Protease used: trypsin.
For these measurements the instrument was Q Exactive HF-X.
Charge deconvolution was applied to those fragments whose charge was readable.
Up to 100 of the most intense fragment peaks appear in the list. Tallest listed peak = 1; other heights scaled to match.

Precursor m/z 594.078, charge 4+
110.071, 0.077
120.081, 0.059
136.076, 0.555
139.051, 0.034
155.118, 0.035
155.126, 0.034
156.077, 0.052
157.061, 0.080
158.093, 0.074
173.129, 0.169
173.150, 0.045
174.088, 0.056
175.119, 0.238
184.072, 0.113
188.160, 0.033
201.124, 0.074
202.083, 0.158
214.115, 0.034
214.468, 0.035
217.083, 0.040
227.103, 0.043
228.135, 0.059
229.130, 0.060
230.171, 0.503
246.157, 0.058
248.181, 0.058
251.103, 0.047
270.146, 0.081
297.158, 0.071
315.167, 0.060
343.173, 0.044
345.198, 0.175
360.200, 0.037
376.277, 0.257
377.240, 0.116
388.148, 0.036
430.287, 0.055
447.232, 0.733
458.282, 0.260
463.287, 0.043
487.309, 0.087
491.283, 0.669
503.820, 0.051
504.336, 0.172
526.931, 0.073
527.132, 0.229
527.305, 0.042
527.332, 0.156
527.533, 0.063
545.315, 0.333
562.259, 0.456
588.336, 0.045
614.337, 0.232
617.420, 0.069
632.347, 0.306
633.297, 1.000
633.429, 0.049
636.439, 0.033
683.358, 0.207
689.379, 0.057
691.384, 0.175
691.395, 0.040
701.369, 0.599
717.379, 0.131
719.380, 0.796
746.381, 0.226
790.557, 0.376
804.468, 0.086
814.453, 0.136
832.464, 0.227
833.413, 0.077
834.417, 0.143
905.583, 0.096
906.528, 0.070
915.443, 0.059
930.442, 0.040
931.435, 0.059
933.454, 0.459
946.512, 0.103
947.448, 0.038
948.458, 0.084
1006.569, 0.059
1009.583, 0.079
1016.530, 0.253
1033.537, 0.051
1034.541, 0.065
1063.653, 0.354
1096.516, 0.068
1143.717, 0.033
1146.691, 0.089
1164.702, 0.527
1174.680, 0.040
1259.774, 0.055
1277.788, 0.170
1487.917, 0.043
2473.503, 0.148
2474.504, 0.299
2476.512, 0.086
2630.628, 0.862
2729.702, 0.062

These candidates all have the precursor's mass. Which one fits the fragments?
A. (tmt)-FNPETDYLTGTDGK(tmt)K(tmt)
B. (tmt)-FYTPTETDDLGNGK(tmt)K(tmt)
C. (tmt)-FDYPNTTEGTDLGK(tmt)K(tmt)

A
Compare the matched b and y ions: 13 for A, 3 for B and 3 for C.

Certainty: 99%
Annotation: 120.081 [F immonium] | 136.076 [Y immonium] | 230.171 [tag ion] | 376.277 [y1] | 377.240 [b1] | 463.287 [a2] | 491.283 [b2] | 503.820 [y5^2] | 588.336 [b3] | 689.379 [a4] | 717.379 [b4] | 790.557 [y3] | 905.583 [y4] | 915.443 [b6-H2O] | 933.454 [b6] | 1063.653 [y6] | 1096.516 [b7] | 1146.691 [y7-H2O] | 1164.702 [y7] | 1259.774 [y8-H2O] | 1277.788 [y8]